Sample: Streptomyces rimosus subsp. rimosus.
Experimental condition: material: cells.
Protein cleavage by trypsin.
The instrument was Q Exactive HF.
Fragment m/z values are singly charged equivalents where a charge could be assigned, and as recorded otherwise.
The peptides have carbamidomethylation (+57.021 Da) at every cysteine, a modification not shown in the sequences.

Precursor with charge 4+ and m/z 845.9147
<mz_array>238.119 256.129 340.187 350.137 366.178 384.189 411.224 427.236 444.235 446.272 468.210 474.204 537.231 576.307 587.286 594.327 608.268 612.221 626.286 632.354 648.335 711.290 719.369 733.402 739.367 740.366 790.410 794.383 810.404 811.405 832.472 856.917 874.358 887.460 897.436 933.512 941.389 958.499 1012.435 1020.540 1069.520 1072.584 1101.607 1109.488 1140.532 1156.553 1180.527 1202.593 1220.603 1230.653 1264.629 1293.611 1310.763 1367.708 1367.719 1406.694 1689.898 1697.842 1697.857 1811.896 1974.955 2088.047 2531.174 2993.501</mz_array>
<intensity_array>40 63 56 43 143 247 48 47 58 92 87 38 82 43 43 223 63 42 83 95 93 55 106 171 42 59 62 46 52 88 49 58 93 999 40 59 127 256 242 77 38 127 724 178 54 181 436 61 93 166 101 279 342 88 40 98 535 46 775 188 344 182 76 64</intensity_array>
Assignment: AAEDPDRADAPALLYVDETHEPATVTWSALR - 99%
Modifications: none; Monoisotopic mass: 3379.6321 Da; Error: -0.7 ppm; Share of listed intensity explained: 40%; Species: Streptomyces rimosus; Precursor neutral mass: 3379.630 Da
Explained peaks:
ion	m/z
y4	446.272
y5	632.354
y6	733.402
y21³⁺	790.410
y29⁴⁺	810.404
y7	832.472
y15²⁺	856.917
y8	933.512
b9	941.389
b10	1012.435
b30³⁺	1069.520
y10	1101.607
b11	1109.488
b21²⁺	1140.532
b12	1180.527
y11	1230.653
b13	1293.611
y12	1367.708
b14	1406.694
y16	1811.896
y17	1974.955
y18	2088.047
b24-H2O	2531.174